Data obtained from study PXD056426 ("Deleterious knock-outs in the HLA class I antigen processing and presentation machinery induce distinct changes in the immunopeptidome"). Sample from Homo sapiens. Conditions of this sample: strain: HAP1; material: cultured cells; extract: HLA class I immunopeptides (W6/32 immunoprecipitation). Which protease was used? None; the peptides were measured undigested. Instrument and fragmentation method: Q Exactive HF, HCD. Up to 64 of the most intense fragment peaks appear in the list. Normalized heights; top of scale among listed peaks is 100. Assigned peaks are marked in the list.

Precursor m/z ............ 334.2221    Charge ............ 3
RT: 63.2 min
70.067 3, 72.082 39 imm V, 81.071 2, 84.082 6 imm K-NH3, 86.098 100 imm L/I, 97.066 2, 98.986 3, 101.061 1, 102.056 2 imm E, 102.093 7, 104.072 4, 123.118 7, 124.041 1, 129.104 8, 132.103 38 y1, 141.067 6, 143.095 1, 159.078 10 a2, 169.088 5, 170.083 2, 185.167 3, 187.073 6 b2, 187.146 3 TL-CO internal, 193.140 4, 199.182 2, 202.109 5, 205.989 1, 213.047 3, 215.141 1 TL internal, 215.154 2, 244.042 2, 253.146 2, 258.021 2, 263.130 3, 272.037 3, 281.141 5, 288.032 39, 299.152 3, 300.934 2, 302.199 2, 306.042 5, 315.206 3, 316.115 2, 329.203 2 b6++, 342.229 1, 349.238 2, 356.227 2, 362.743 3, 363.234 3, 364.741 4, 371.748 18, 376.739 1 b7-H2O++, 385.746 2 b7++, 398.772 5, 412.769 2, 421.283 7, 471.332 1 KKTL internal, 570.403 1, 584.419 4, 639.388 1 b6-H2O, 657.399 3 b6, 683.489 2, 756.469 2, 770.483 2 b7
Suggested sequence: GEKKTLIVL
Probability: 0.98
Lower-ranked matches: none
Chemical formula: C46H85N11O13
Calculated mass: 999.6328 Da
Error: +11.6 ppm
Bond coverage: 4 of 8
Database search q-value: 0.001
Measured neutral mass: 999.644 Da
Order not fixed by the main ion series: G1-E2, K3-L6